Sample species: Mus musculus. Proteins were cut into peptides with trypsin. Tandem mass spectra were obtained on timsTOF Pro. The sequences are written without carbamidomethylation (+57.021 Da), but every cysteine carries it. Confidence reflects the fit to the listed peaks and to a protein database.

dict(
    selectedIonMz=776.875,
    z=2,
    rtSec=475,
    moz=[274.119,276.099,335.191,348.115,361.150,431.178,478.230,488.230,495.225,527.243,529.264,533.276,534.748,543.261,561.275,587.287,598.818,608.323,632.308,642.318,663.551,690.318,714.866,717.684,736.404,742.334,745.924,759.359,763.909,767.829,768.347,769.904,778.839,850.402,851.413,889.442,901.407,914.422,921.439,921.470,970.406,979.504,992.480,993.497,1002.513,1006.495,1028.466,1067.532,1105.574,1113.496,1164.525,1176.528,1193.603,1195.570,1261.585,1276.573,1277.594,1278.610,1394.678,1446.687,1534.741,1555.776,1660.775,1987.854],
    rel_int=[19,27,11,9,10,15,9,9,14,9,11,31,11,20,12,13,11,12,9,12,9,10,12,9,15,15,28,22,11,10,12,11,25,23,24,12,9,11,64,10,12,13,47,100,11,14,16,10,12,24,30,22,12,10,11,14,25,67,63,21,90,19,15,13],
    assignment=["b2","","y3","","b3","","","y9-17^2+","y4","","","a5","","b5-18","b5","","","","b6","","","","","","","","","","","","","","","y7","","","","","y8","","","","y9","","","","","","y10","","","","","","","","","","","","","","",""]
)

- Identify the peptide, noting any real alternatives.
  CLSSLAAQNICTSK
Chance of being right: 0.99
Alternatives: n/a

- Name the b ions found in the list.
  b2, b3, b5 and b6.

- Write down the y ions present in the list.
  y3, y4, y7, y8, y9 and y10.